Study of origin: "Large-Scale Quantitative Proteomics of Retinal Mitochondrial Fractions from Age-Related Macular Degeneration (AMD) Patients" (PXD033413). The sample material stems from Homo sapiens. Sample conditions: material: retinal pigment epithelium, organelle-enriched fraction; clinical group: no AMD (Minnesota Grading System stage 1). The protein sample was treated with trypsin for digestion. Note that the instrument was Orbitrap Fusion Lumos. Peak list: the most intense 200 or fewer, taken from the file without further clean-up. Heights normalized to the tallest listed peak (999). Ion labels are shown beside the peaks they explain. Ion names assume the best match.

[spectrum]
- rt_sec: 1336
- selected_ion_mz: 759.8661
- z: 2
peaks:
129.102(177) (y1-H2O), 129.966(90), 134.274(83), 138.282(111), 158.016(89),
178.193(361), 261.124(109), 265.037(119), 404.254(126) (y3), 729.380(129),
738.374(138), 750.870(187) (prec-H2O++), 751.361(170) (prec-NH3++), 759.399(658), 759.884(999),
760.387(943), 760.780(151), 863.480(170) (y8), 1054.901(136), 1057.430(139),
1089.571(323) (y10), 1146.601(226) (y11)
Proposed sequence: EGDAGPETSTAVEKK
Posterior probability: 90%
Modifications: none
Cleavages seen: 4 of 14
Organism: Homo sapiens
Neutral mass: 1517.718 Da
Order not shown by the fragments: E1-A4, P6-E7, T8-V12, E13-K15